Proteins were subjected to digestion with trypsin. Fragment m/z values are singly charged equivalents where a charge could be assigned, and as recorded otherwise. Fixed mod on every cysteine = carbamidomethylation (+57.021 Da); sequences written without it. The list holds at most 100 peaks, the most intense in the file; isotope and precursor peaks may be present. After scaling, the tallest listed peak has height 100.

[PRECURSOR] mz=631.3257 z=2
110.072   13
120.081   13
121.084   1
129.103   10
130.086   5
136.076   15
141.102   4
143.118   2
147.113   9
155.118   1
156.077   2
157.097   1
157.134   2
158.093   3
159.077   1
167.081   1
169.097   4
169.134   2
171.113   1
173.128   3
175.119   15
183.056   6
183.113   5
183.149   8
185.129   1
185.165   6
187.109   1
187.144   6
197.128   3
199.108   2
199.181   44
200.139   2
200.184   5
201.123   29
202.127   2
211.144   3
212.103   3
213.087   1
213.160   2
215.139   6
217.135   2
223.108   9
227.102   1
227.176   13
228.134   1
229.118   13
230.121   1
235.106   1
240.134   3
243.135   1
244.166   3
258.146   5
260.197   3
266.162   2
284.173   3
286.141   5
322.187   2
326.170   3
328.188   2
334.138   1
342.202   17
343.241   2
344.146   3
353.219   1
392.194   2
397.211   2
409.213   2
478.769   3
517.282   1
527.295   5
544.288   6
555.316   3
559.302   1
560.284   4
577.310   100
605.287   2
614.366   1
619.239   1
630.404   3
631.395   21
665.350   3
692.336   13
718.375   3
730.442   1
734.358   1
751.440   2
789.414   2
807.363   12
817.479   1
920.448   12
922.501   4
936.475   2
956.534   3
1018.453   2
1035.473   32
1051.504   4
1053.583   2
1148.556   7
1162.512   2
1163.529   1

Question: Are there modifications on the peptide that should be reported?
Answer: Nope.

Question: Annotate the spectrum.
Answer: {"175.12": "y1", "322.19": "y2", "577.31": "y5", "692.34": "y6", "807.36": "y7", "920.45": "y8", "1035.47": "y9", "1148.56": "y10", "227.18": "b2", "342.20": "b3", "158.09": "y1-NH3", "392.19": "y3-NH3", "559.30": "y5-H2O", "560.28": "y5-NH3", "1018.45": "y9-NH3", "199.18": "a2", "141.10": "PA-CO internal", "159.08": "AS internal", "169.10": "PA internal", "201.12": "LD-CO internal", "213.09": "DP internal", "229.12": "LD internal", "235.11": "SF internal", "344.15": "DLD internal", "120.08": "Imm-F", "121.08": "Imm-F 13C", "200.18": "a2 13C", "202.13": "LD-CO internal 13C", "230.12": "LD internal 13C"}

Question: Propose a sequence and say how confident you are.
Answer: {"ILDLDDPASFR": "99%"}

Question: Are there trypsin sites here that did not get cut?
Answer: No, none.

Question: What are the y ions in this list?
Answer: y1, y2, y5, y6, y7, y8, y9 and y10.

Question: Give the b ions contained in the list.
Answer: b2 and b3.